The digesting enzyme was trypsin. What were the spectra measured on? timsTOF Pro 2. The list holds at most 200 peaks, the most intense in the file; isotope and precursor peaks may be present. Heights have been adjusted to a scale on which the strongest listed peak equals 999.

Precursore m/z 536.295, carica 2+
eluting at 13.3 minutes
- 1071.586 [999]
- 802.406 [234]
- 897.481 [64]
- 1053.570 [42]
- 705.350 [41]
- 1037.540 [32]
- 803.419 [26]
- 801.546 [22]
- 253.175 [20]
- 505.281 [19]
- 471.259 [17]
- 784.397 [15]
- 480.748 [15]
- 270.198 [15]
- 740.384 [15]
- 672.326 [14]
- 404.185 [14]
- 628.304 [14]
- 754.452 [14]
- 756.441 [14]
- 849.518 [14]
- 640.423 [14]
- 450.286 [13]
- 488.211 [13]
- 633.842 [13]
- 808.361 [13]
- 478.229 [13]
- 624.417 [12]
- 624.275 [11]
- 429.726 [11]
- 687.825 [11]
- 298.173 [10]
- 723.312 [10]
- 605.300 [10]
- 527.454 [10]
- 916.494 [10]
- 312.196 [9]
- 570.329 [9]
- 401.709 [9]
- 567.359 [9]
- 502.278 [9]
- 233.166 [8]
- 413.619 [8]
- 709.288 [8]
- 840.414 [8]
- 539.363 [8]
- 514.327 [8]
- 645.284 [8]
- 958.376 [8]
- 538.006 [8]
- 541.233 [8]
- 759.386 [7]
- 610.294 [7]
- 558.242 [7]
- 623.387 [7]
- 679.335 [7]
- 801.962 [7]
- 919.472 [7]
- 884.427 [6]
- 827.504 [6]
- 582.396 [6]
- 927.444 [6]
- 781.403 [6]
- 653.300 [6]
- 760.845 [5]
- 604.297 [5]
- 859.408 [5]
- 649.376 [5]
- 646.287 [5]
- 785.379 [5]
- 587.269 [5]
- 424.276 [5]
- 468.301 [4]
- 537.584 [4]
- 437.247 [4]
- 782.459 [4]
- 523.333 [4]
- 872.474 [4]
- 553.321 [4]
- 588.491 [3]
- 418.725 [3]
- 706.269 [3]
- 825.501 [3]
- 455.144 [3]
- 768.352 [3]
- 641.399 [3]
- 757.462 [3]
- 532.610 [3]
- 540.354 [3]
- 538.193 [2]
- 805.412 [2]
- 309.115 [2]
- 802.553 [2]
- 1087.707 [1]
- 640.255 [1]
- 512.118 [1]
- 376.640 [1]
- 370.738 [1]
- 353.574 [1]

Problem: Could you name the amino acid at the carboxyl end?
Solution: Arginine, R.

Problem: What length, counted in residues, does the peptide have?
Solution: Length: 9 residues.

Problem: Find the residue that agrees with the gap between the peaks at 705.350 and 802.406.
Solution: The gap comes to 97.056. The residue that fits is proline (P), residue mass 97.053.

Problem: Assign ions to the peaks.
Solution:
- 404.185: y3
- 604.297: y5
- 705.350: y6
- 802.406: y7
- 401.709: y7²⁺
- 468.301: b4
- 567.359: b5
- 782.459: b7
- 897.481: b8
- 488.211: y4-NH3
- 587.269: y5-NH3
- 784.397: y7-H2O
- 785.379: y7-NH3
- 450.286: b4-H2O
- 539.363: a5
- 754.452: a7
- 1071.586: parent

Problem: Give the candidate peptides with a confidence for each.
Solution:
* LRPTVTNDR (prob. 0.99)

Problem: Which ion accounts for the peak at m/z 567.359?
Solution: The peak at m/z 567.359 belongs to b5, i.e. the first 5 residues (LRPTV), charge 1+.